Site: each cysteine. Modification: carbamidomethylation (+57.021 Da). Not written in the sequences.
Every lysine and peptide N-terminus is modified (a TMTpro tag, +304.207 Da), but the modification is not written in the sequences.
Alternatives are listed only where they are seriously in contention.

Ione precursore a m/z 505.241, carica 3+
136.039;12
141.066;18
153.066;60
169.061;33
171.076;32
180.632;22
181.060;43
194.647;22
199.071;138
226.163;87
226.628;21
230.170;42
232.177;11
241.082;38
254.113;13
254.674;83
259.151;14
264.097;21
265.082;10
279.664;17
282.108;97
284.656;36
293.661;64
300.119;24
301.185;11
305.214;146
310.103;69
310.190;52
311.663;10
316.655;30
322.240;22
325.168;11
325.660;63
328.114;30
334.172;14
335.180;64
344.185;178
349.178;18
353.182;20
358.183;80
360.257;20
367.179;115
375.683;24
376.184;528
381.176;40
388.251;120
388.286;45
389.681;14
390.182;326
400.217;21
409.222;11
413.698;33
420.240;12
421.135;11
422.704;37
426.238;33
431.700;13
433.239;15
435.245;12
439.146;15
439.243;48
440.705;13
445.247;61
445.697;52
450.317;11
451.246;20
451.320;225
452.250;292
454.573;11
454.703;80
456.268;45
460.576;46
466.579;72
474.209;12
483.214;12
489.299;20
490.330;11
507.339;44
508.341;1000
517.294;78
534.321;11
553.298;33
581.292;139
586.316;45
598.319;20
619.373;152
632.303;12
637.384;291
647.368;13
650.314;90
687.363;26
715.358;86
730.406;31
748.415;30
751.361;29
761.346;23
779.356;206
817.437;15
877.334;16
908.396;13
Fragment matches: 226.163 y_1++ | 254.674 y_2++ | 305.214 whole tag | 310.190 y_3-H2O++ | 451.320 y_1 | 452.250 b_1 | 490.330 y_2-H2O | 508.341 y_2 | 517.294 b_2-CH4SO | 553.298 a_2 | 581.292 b_2 | 619.373 y_3-H2O | 637.384 y_3 | 650.314 b_3-H3PO4 | 748.415 y_4-H2O | 779.356 b_4-H3PO4 | 877.334 b_4 | 908.396 b_5-H3PO4
Likeliest peptide: M(+15.99)ES(+79.97)EEGK
ID confidence: almost certain
Explained intensity: 44%
Organism: Homo sapiens
Measured neutral mass: 1512.701 Da

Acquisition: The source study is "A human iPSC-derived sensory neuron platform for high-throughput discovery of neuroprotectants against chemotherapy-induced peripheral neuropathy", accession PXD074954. Derived from Homo sapiens. The protease here was trypsin. The fragmentation method was HCD, and the measurements were made on Orbitrap Ascend.